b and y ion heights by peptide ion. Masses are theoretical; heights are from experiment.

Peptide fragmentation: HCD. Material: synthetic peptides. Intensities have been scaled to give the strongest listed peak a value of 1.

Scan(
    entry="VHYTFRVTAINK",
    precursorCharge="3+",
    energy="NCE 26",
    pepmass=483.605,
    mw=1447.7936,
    mz_array=[147.113,237.135,261.156,400.198,474.785,502.769,525.309,538.288,594.830,606.840,651.851,675.370,1075.568],
    intensity_array=[0.070,0.350,0.070,0.050,0.020,0.020,0.120,0.090,0.060,1.000,0.040,0.120,0.020],
    ion=["y1","b2","y2","b3","y8++","b8++","y9++","b9++","b10++","y10++","b11++","y11++","b9"]
)

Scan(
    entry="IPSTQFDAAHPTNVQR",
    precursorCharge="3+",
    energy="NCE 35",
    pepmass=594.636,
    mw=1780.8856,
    mz_array=[175.119,211.144,298.176,303.178,357.698,402.246,426.228,461.746,497.265,516.289,554.778,617.337,628.313,692.342,714.389,742.866,786.382,834.908,851.448,922.485,993.522,1108.549,1255.618],
    intensity_array=[0.090,0.050,0.010,0.040,0.120,0.030,0.090,0.010,0.070,0.060,0.060,0.100,0.150,0.050,1.000,0.120,0.200,0.050,0.180,0.080,0.070,0.070,0.060],
    ion=["y1","b2","b3","y2","y6++","y3","y7++","y8++","y9++","y4","y10++","y5","y11++","y12++","y6","y13++","y14++","y15++","y7","y8","y9","y10","y11"]
)

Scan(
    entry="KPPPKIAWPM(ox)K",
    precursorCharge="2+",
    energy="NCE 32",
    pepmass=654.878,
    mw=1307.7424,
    mz_array=[147.113,226.155,294.148,323.208,391.201,493.778,542.305,577.280,581.826,590.831,732.477,761.401,918.556,986.549,1083.602,1180.655],
    intensity_array=[0.250,0.474,0.105,0.092,0.605,0.118,0.632,0.079,0.066,1.000,0.066,0.053,0.237,0.263,0.645,0.053],
    ion=["y1","b2","y2","b3","y3","y8++","y9++","y4","b10++","y10++","b7","y6","b8","y8","y9","y10"]
)